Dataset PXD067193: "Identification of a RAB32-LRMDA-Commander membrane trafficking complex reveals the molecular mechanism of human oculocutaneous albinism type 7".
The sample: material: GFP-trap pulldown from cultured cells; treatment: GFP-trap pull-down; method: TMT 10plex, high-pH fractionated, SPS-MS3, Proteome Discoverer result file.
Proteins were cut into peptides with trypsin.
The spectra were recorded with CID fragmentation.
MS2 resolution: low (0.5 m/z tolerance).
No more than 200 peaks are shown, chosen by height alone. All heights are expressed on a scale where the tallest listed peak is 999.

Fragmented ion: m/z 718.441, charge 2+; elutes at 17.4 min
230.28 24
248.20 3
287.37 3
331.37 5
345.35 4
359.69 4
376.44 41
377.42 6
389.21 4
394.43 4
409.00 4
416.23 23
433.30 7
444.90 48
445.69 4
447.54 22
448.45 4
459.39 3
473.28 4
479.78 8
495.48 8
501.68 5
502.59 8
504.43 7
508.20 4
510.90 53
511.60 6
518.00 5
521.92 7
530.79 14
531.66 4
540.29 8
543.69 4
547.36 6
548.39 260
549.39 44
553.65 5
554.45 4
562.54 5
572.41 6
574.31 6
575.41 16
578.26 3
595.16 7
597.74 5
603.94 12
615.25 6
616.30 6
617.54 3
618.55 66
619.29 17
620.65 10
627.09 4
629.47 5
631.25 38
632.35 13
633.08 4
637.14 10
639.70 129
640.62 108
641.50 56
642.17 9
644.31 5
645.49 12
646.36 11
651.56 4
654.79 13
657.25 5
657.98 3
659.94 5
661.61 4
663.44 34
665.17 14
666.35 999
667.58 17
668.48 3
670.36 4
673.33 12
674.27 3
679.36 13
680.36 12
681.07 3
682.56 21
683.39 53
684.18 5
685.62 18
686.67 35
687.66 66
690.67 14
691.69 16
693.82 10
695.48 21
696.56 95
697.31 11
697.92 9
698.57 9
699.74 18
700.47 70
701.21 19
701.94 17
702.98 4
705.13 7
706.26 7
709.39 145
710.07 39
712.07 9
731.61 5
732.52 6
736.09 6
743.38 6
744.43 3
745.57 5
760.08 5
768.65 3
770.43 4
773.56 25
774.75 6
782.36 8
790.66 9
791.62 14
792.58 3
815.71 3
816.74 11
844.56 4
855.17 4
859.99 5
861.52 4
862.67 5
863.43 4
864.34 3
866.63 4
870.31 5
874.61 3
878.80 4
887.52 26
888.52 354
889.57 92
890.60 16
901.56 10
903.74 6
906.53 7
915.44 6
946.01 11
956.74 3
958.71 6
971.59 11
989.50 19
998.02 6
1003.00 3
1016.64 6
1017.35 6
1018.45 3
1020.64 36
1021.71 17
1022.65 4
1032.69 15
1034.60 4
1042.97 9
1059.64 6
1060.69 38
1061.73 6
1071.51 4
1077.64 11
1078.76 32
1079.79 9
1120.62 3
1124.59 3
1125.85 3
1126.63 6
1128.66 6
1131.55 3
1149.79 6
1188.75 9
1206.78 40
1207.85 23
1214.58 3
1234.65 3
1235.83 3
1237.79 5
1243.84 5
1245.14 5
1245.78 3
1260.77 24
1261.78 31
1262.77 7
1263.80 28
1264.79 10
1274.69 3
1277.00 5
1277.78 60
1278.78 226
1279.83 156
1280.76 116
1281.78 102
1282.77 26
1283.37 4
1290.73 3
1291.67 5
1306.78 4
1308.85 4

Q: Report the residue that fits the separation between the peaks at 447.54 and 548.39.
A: Measured gap 100.85 versus residue mass 101.05: a match to threonine (T).

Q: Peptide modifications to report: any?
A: The answer is yes: a TMT 6/10/11-plex tag on the N-terminus, a TMT 6/10/11-plex tag on K3 and a TMT 6/10/11-plex tag on K7.

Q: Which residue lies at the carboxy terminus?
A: K = lysine.

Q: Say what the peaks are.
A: [(376.44, "y1"), (447.54, "y2"), (548.39, "y3"), (663.44, "y4"), (1020.64, "y5"), (510.90, "y5++"), (416.23, "b2"), (773.56, "b3"), (888.52, "b4"), (1060.69, "b6"), (709.39, "precursor-H2O++"), (377.42, "y1 iso1"), (448.45, "y2 iso1"), (549.39, "y3 iso1"), (774.75, "b3 iso1"), (889.57, "b4 iso1"), (1021.71, "y5 iso1"), (1061.73, "b6 iso1")]

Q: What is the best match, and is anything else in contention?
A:
#1 [+229.1629]-GEK[+229.1629]DTAK[+229.1629]: 99%

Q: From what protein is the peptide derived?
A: Major vault protein (MVP, Q14764), residues 438 to 444.